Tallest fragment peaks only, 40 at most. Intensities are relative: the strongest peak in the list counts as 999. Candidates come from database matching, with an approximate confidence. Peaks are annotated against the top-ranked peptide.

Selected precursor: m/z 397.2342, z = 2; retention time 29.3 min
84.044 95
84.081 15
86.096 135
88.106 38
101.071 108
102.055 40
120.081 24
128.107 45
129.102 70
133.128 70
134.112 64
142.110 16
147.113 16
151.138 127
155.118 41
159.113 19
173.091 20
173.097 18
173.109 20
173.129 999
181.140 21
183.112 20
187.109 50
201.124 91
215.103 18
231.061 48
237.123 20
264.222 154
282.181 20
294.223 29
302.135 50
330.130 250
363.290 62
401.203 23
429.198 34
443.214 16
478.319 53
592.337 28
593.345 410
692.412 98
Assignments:
- 86.096: imm L/I
- 133.128: y(1)-H2O
- 134.112: y(1)-NH3
- 151.138: y(1)
- 173.129: a(2)
- 183.112: b(2)-H2O
- 187.109: internal VD-CO
- 201.124: b(2)
- 215.103: internal VD
- 231.061: internal DD
- 264.222: y(2)
- 330.130: internal VDD
- 363.290: y(3)
- 429.198: internal VDDV
- 443.214: internal DDVI
- 478.319: y(4)
- 593.345: y(5)
- 692.412: y(6)
Shortlist:
1. TVDDVIK(+4.03)	99%
Molecular formula: C34H56[2H]4N8O13; Explained intensity: 78%; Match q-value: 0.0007; Protein: Charged multivesicular body protein 2b (CHMP2B, Q9UQN3); Residues: 9-15; Organism: Homo sapiens; Precursor neutral mass: 792.454 Da; Stretches of unproven order: none

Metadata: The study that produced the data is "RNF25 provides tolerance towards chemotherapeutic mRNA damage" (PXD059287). Source organism: Homo sapiens. Sample details: strain: HAP1; material: cells; dose: 5 µM; time: 4 hours; extract: diGly (ubiquitin remnant) peptide enrichment. Proteins were subjected to digestion with trypsin. Note that the data were acquired on Q Exactive Plus with HCD fragmentation.